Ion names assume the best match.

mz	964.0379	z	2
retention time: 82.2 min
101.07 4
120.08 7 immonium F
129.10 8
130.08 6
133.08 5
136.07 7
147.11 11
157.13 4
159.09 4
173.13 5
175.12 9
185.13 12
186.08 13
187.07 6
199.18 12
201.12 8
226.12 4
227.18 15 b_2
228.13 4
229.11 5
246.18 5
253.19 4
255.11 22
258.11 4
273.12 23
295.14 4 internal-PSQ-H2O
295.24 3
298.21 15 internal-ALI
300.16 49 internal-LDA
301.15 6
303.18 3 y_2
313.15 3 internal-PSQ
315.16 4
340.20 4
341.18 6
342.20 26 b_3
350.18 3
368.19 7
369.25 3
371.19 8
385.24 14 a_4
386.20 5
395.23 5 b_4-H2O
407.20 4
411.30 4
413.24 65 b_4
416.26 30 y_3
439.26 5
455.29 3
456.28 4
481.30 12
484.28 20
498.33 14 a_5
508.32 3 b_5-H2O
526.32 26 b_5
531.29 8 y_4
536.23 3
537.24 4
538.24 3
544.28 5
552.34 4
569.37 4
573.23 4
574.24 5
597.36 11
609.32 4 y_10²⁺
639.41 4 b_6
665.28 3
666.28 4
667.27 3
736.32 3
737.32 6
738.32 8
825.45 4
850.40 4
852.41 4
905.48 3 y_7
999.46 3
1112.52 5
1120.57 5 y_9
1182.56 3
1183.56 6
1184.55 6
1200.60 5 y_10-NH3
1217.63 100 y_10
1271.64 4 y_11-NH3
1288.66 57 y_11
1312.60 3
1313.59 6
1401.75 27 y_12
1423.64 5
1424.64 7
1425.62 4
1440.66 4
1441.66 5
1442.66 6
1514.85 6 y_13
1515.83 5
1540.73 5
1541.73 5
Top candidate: LLDALIAPSQNFIDLQR [0.99]
Modifications: none
Molecular formula: C87H143N23O26
Matched intensity: 53%
Bonds covered: 11 of 16
From protein: Nuclear pore protein (Nup93-2, Q9VFE7)
Position in protein: 138-154
Neutral mass: 1926.061 Da
Residues the ladder does not order: S9-Q10, N11-I13, Q16-R17

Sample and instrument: Species sampled: Drosophila melanogaster. The enzyme used for digestion was trypsin. Instrument and fragmentation method: Q Exactive, HCD.